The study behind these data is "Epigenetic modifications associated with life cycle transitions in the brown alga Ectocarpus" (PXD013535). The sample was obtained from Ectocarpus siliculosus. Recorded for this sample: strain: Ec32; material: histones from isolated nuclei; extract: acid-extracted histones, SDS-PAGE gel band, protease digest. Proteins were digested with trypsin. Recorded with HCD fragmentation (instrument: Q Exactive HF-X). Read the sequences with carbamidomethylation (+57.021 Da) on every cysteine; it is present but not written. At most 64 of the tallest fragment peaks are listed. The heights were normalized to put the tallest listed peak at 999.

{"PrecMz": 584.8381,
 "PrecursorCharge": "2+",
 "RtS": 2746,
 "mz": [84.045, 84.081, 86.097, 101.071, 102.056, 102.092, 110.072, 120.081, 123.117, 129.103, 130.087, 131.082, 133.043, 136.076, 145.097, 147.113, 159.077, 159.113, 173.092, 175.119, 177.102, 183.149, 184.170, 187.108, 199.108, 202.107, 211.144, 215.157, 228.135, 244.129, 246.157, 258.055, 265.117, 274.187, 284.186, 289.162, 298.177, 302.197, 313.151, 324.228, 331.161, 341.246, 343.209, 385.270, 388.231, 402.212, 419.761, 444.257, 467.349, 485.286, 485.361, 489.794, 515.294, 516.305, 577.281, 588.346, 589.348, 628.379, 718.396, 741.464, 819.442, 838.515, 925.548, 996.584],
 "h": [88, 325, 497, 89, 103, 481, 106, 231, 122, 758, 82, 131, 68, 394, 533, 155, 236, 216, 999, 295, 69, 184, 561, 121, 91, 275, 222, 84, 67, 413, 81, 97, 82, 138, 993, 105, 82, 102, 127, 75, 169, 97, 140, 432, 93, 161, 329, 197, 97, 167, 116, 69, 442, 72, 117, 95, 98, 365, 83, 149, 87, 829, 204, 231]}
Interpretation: TAASPLLATPAR (99%)
Mods: none | Mass error: +0.4 ppm | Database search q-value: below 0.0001 | From protein: Uncharacterized protein (Esi_0306_0006, D7FWH3) | Protein positions: 23-34 | Organism: Ectocarpus siliculosus | Neutral mass: 1167.662 Da | Order not fixed by the main ion series: T1-A2
Peak assignments:
imm(L/I)	86.097
internal-AS-CO	131.082
a2	145.097
internal-AS	159.077
b2	173.092
y1	175.119
internal-PL-CO	183.149
internal-TP	199.108
internal-PL	211.144
b3	244.129
y2	246.157
internal-SPL	298.177
b4-H2O	313.151
internal-PLL	324.228
b4	331.161
y3	343.209
y8^2	419.761
y4	444.257
y10-H2O^2	489.794
y5	515.294
y6	628.379
y7	741.464
y8	838.515
y9	925.548
y10	996.584